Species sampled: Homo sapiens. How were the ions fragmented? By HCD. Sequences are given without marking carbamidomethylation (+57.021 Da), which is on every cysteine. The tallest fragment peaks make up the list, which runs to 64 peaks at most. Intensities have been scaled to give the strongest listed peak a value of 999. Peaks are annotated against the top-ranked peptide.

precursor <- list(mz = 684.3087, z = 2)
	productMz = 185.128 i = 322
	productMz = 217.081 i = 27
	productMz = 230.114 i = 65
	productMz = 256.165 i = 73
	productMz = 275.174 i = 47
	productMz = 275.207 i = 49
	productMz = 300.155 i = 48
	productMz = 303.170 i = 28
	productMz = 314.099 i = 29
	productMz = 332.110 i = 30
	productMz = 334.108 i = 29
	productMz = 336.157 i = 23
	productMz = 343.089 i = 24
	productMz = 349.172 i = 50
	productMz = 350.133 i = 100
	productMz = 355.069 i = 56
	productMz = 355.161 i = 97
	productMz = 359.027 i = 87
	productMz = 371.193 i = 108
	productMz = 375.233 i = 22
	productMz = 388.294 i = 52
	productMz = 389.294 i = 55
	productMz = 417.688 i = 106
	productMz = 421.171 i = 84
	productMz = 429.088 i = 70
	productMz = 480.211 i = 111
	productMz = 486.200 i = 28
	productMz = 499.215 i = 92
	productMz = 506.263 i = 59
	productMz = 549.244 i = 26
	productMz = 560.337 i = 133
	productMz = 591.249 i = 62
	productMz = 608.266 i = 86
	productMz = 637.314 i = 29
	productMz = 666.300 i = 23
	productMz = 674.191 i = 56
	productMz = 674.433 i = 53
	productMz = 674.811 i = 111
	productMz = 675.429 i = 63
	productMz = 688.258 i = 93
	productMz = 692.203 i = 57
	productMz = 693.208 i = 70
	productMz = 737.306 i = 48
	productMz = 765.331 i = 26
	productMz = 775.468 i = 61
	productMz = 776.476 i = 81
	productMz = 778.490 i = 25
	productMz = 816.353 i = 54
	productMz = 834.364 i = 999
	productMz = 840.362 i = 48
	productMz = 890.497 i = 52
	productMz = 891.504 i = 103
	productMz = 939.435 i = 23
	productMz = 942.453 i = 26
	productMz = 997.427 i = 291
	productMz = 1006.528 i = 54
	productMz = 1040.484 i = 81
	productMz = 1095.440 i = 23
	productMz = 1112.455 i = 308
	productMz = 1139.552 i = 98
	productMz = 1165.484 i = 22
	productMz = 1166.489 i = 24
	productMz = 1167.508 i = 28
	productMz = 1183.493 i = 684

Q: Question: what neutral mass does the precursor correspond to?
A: By the relation M = (m/z − 1.00728) × 2, M is 1366.603 Da.

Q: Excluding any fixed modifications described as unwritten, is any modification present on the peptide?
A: No.

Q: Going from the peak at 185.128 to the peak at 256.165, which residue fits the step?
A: Taking the difference yields 71.037, in agreement with alanine (A), residue mass 71.037.

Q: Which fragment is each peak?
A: b2 at 185.128; b3 at 256.165; internal IAD at 300.155; internal MSD at 334.108; y3 at 349.172; internal ADY at 350.133; internal PEQ at 355.161; b4 at 371.193; y7(2+) at 417.688; y4 at 480.211; internal PEQM at 486.200; y8(2+) at 499.215; y5-NH3 at 591.249; y5 at 608.266; internal PEQMSD at 688.258; y6 at 737.306; y7-H2O at 816.353; y7 at 834.364; y8 at 997.427; y9 at 1112.455; y10-H2O at 1165.484; y10-H2O+i at 1166.489; y10 at 1183.493

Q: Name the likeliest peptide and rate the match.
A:
  AIADYPEQMSDK 99%

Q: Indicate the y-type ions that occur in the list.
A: y3, y4, y5, y6, y7, y8, y9 and y10.